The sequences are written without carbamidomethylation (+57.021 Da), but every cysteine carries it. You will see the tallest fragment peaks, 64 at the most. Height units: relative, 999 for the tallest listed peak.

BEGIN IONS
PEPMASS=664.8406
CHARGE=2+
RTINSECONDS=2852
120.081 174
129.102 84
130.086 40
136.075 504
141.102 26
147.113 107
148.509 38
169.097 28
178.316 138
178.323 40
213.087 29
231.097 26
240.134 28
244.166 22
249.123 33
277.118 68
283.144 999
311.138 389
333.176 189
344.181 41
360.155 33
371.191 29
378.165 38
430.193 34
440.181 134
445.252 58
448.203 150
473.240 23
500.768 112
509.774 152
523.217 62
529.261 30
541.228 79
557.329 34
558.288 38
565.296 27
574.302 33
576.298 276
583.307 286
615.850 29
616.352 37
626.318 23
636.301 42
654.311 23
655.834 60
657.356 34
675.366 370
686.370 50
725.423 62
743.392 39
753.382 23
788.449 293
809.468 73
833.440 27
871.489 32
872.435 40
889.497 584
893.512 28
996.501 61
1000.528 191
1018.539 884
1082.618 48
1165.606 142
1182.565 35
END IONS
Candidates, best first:
1. YFETLVKDGEK: 0.99
Mods: none; Chemical formula: C61H93N13O20; Calculated mass: 1327.6660 Da; Bond coverage: 9 of 10
Marked peaks: imm(F) 120.081; y1-18 129.102; y1-17 130.086; imm(Y) 136.075; y1 147.113; internal ET-18 213.087; internal ET 231.097; internal FE-28 249.123; internal FE 277.118; a2 283.144; b2 311.138; y3 333.176; internal ETL 344.181; internal FET-18 360.155; internal FET 378.165; y4-18 430.193; b3 440.181; y8^2+ 445.252; y4 448.203; y9-18^2+ 500.768; y9^2+ 509.774; b4-18 523.217; b4 541.228; y5-18 558.288; y10-18^2+ 574.302; y5 576.298; y10^2+ 583.307; a5 626.318; b5-18 636.301; b5 654.311; prec-18^2+ 655.834; y6-18 657.356; y6 675.366; b6 753.382; y7 788.449; y8-18 871.489; y8 889.497; b8 996.501; y9-18 1000.528; y9 1018.539; y10 1165.606; b10 1182.565

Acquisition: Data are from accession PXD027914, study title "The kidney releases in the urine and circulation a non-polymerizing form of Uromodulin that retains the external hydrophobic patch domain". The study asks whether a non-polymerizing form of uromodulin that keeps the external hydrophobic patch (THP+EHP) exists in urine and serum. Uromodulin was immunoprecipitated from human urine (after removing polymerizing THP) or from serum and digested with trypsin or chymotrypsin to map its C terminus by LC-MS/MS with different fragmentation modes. Sample conditions: organism: Homo sapiens; method: Orbitrap Fusion Lumos, trypsin digest, EThcD. The digest was prepared with trypsin. Which fragmentation method? HCD.